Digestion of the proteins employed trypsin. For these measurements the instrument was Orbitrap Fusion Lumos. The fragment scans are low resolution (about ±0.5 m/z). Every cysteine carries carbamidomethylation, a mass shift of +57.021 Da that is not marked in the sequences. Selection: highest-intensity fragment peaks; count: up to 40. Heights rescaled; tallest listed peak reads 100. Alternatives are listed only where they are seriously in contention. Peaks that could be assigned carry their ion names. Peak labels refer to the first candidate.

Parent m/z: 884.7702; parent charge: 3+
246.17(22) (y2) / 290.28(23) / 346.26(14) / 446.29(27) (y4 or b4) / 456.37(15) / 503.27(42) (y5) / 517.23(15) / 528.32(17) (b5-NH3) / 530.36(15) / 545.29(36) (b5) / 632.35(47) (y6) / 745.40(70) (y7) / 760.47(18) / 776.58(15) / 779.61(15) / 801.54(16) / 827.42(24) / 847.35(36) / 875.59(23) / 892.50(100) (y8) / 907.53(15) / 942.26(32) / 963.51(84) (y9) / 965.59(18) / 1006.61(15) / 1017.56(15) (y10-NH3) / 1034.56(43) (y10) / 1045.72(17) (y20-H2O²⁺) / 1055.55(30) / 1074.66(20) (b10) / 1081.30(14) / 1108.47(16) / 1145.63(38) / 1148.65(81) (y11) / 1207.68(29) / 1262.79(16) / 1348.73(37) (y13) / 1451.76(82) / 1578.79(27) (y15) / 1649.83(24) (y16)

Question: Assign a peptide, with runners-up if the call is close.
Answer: SLMNVPFTLADDSLNAAFLEGAEAR [high]

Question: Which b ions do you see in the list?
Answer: b5 and b10.

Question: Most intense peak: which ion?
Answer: m/z 892.50: y8, the last 8 residues (FLEGAEAR), charge 1+.

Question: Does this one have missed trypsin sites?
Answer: There are none.

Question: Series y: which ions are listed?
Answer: y2, y5, y6, y7, y8, y9, y10, y11, y13, y15 and y16.